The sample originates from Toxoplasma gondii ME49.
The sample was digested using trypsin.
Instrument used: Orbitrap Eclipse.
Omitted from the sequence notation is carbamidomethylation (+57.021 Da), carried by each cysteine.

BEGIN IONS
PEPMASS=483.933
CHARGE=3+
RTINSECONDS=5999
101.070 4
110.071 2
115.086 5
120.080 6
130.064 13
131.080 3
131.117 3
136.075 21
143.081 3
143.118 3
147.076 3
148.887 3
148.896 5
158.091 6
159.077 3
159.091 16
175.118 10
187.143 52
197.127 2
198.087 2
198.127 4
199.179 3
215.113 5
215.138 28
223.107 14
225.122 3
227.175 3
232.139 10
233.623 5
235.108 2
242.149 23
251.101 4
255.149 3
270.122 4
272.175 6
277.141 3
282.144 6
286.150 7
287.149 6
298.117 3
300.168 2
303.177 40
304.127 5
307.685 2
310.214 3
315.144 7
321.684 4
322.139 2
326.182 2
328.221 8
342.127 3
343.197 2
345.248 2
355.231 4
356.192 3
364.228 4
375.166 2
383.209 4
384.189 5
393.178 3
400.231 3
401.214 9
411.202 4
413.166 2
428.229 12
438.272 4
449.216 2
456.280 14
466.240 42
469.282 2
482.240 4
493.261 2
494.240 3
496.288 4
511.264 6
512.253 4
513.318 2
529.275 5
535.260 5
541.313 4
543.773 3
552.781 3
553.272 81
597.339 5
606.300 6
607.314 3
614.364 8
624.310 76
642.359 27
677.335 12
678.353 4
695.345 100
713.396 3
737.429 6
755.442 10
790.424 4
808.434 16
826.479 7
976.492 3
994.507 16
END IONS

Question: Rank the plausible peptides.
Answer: TLIQWLAASYAGR
Assignment confidence: very strong

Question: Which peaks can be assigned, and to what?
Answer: 101.070: immonium Q | 115.086: int AA-CO | 131.080: int AS-CO | 136.075: immonium Y | 143.081: int AA | 158.091: y1-NH3 | 159.077: int AS | 159.091: immonium W | 175.118: y1 | 187.143: a2 | 197.127: b2-H2O | 199.179: int LI-CO | 215.113: y2-NH3 | 215.138: b2 | 223.107: int SY-CO | 227.175: int LI | 232.139: y2 | 233.623: y4(2+) | 235.108: int YA | 242.149: int IQ | 251.101: int SY | 272.175: int WL-CO | 277.141: y5(2+) | 286.150: y3-NH3 | 287.149: int QW-CO | 300.168: int WL | 303.177: y3 | 304.127: int ASY-H2O | 310.214: b3-H2O | 315.144: int QW | 322.139: int ASY | 328.221: b3 | 343.197: int LAAS | 355.231: int LIQ | 393.178: int AASY | 428.229: int IQW | 438.272: b4-H2O | 449.216: y4-NH3 | 456.280: b4 | 466.240: y4 | 535.260: y5-H2O | 541.313: int LIQW | 552.781: y10-H2O(2+) | 553.272: y5 | 606.300: y6-H2O | 614.364: a5 | 624.310: y6 | 642.359: b5 | 677.335: y7-H2O | 695.345: y7 | 737.429: b6-H2O | 755.442: b6 | 790.424: y8-H2O | 808.434: y8 | 826.479: b7 | 976.492: y9-H2O | 994.507: y9